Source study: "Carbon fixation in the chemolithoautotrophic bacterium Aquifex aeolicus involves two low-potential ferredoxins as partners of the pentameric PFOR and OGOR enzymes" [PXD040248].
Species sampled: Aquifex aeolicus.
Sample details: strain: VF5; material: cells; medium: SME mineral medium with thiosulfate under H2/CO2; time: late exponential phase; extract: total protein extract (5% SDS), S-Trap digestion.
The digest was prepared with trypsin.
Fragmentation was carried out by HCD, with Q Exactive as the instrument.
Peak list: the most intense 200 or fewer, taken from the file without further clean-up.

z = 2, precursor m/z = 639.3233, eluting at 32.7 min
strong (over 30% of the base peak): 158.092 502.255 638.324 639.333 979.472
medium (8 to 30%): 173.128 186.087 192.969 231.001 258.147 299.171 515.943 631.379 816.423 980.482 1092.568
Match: NALYGEKPEEK (85%)
Theoretical neutral mass: 1276.6299 Da; Error: +1.7 ppm; Bonds covered: 4 of 10; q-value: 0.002; Protein: Small ribosomal subunit protein bS1 (rpsA, O67462); Taxon: Aquifex aeolicus; Termini: one end was not made by the enzyme; Stretches of unproven order: N1-A2, G5-K7, P8-K11
Ions assigned: y8 at 979.472 | y4 at 502.255 | a2 at 158.092 | y7 at 816.423 | b2 at 186.087 | y8 M+1 at 980.482 | b3 at 299.171 | y2-18 at 258.147 | y9 at 1092.568